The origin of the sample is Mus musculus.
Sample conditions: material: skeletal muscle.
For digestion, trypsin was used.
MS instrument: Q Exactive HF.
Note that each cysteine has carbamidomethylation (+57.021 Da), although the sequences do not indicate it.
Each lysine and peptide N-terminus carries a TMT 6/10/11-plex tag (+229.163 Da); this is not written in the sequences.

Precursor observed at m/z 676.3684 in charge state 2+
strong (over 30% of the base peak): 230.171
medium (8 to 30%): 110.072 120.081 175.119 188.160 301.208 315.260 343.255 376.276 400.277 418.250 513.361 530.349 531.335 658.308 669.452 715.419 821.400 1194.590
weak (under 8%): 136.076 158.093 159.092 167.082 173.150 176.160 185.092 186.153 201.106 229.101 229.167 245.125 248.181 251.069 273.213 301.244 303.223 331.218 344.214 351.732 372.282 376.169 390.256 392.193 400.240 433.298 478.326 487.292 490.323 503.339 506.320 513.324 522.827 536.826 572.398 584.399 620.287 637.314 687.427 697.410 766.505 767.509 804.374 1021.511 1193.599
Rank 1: TSLPSPMFSR
ID confidence: 99%
Calculated monoisotopic mass: 1350.7169 Da | Matched intensity: 47% | Backbone bonds with an ion: 5 of 9 | Protein: Oxysterol-binding protein-related protein 1 (Osbpl1a, Q91XL9) | Residues the ladder does not order: P4-S5, P6-S9
Fragment assignments: 120.081 F immonium; 158.093 y1-NH3; 175.119 y1; 230.171 tag ion; 245.125 y2-NH3; 303.223 a1; 331.218 b1; 376.169 int(PMF); 390.256 a2; 392.193 y3-NH3; 400.240 b2-H2O; 418.250 b2; 503.339 a3; 513.324 b3-H2O; 531.335 b3; 620.287 y5-NH3; 637.314 y5; 687.427 a5; 697.410 b5-H2O; 715.419 b5; 804.374 y7-NH3; 821.400 y7; 1021.511 y9